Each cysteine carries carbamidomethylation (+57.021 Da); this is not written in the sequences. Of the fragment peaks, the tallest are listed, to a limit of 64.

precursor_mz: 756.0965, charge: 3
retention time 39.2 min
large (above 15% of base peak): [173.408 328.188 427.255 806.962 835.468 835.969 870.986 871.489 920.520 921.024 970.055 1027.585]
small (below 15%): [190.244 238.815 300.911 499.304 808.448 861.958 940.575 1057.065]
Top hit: VDIVVAGVGTGGTISGIGEALKPR
Probability: 90%
PTMs: none; Calculated monoisotopic mass: 2265.2692 Da; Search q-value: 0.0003; Protein match: Cysteine synthase (cysK1, A0A0D8FRU4); Measured neutral mass: 2265.268 Da; Specificity: one end was not made by the enzyme
Peak identities:
y19++ isotope: 871.489
y18++ isotope: 835.969
y20++ isotope: 921.024
y19++: 870.986
y18++: 835.468
y20++: 920.520
b3: 328.188
y10: 1027.585
b4: 427.255
y21++: 970.055
y17++: 806.962

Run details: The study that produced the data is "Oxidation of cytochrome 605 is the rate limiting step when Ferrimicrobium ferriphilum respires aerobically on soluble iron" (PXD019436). The specimen is from Ferrimicrobium acidiphilum DSM 19497. Sample conditions: strain: DSM 19497; material: cells. Cleavage enzyme: trypsin. Data were collected with HCD fragmentation on Orbitrap Fusion.